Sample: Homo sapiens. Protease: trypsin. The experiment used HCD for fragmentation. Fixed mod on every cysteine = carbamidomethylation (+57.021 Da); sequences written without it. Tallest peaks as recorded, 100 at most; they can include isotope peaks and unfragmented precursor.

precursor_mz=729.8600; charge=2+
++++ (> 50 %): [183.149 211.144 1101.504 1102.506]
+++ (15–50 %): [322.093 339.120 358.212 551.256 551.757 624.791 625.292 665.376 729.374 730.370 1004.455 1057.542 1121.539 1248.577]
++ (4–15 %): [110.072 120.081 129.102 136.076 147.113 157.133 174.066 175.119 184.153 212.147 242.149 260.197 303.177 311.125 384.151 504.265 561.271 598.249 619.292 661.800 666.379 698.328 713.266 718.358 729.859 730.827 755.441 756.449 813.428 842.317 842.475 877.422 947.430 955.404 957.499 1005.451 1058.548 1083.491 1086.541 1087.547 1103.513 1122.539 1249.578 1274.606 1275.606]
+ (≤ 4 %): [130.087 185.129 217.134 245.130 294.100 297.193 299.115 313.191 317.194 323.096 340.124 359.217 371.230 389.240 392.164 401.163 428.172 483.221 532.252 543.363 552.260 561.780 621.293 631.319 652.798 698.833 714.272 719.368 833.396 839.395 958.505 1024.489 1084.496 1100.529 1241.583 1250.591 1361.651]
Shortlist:
* PLFPGNDVDDQ(deam)LK [0.99]
Modifications: deamidation on Q11 | Error: +1.1 ppm | Explained intensity: 57% | Backbone bonds with an ion: 11 of 12 | From protein: Cyclin-dependent kinase 5 (CDK5, Q00535) | Residues: 201-213
Peak labels: 120.081 -> F immonium, 129.102 -> y1-H2O, 130.087 -> y1-NH3, 147.113 -> y1, 183.149 -> a2, 184.153 -> a2 isotope, 211.144 -> b2, 212.147 -> b2 isotope, 217.134 -> internal FP-CO, 245.130 -> internal FP, 260.197 -> y2, 358.212 -> b3, 359.217 -> b3 isotope, 371.230 -> y3-H2O, 384.151 -> internal PGND, 389.240 -> y3, 483.221 -> internal PGNDV, 504.265 -> y4, 551.256 -> y10++, 551.757 -> y10++ isotope, 552.260 -> y10++ 2nd isotope, 598.249 -> internal PGNDVD, 619.292 -> y5, 624.791 -> y11++, 625.292 -> y11++ isotope, 718.358 -> y6, 719.368 -> y6 isotope, 729.859 -> parent++, 947.430 -> y8, 1004.455 -> y9, 1005.451 -> y9 isotope, 1083.491 -> y10-H2O, 1084.496 -> y10-H2O isotope, 1101.504 -> y10, 1102.506 -> y10 isotope, 1103.513 -> y10 2nd isotope, 1248.577 -> y11, 1249.578 -> y11 isotope, 1250.591 -> y11 2nd isotope, 1361.651 -> y12